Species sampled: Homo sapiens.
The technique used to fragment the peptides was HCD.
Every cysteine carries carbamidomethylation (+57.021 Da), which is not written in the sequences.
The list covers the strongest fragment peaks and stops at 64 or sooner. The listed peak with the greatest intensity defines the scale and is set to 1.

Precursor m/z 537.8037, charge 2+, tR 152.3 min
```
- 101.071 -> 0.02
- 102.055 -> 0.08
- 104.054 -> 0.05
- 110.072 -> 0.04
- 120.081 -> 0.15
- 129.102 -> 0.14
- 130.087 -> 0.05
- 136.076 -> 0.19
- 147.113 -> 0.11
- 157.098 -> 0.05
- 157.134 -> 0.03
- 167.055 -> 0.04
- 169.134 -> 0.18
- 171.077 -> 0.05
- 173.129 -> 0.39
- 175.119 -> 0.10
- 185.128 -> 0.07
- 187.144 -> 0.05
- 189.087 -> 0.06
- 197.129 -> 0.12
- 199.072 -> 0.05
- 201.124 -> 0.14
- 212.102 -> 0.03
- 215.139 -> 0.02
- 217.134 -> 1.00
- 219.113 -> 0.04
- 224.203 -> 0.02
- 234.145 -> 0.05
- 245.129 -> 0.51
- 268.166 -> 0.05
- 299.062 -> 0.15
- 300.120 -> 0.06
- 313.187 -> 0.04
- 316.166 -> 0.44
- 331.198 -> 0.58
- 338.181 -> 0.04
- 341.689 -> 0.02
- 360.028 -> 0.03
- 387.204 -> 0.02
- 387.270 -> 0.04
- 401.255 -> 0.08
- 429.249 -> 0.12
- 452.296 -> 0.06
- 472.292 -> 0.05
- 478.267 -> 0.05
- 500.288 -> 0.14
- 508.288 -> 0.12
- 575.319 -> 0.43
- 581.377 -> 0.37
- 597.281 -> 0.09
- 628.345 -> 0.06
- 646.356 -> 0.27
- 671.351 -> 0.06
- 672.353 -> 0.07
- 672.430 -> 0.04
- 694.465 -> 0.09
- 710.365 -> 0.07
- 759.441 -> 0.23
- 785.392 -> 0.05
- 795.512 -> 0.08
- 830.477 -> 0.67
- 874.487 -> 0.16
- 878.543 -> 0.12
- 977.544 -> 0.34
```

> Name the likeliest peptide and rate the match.
PFALAPFPSK [0.99]

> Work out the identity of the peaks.
a2	217.134
y8	830.477
y3	331.198
b2	245.129
b3	316.166
y5	575.319
y9	977.544
y6	646.356
y7	759.441
imm. F	120.081
y1-H2O	129.102
b5	500.288
b4	429.249
y1	147.113
a4	401.255
int. AL	185.128
y6-H2O	628.345
y4	478.267
y2	234.145
y1-NH3	130.087
a5	472.292
int. FA	219.113
y3-H2O	313.187
int. AL-CO	157.134

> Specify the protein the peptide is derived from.
Uncharacterized protein FLJ45252 (Q6ZSR9), residues 341 to 350.

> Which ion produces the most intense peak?
m/z 217.134 is assigned as a2, that is, the first 2 residues (PF), charge 1+, minus CO.

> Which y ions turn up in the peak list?
y1, y2, y3, y4, y5, y6, y7, y8 and y9.